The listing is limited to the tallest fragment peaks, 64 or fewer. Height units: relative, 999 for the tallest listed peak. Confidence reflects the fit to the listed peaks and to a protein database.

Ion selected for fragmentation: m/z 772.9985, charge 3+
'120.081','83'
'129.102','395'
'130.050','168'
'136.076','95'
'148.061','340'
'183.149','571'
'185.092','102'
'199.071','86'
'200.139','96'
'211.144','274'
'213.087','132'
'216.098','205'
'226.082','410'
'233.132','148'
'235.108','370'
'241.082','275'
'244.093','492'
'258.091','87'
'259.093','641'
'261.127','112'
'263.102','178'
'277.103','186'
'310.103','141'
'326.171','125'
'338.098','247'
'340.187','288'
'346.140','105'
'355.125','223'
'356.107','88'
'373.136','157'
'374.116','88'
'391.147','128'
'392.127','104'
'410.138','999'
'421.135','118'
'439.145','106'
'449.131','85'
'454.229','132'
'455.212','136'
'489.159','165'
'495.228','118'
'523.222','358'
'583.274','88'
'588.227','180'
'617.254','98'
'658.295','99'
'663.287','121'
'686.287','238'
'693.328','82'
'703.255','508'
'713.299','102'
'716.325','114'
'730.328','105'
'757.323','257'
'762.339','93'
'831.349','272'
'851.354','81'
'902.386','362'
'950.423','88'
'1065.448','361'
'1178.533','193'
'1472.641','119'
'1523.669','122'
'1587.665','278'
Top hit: DFM[Oxidation]LYAKPC[Carbamidomethyl]C[Carbamidomethyl]AVDPIENEE 0.99
Mods: oxidation on M3, carbamidomethylation on C9 and carbamidomethylation on C10
Chemical formula: C99H149N23O35S3
Theoretical neutral mass: 2315.9749 Da
Intensity explained: 54%
Cleavages seen: 10 of 18
Measured neutral mass: 2315.974 Da
Explained peaks:
* 148.061 = y1+
* 277.103 = y2+
* 391.147 = y3+
* 730.328 = y6+
* 263.102 = b2+
* 410.138 = b3+
* 523.222 = b4+
* 686.287 = b5+
* 757.323 = b6+
* 1472.641 = b12+
* 1587.665 = b13+
* 130.050 = y1-H2O+
* 259.093 = y2-H2O+
* 373.136 = y3-H2O+
* 374.116 = y3-NH3+
* 713.299 = y6-NH3+
* 346.140 = b3-CH4SO+
* 392.127 = b3-H2O+
* 693.328 = b6-CH4SO+
* 1523.669 = b13-CH4SO+
* 235.108 = a2+
* 495.228 = a4+
* 658.295 = a5+
* 326.171 = DPI internal
* 340.187 = PIE internal
* 454.229 = PIEN internal
* 455.212 = DPIE internal
* 489.159 = PC[Carbamidomethyl]C[Carbamidomethyl]A internal
* 583.274 = PIENE internal
* 588.227 = PC[Carbamidomethyl]C[Carbamidomethyl]AV internal
* 703.255 = PC[Carbamidomethyl]C[Carbamidomethyl]AVD internal
* 120.081 = imm. F
* 136.076 = imm. Y

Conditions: The enzyme used for digestion was Asp-N. Precursors were fragmented using HCD; instrument: Orbitrap Exploris 480.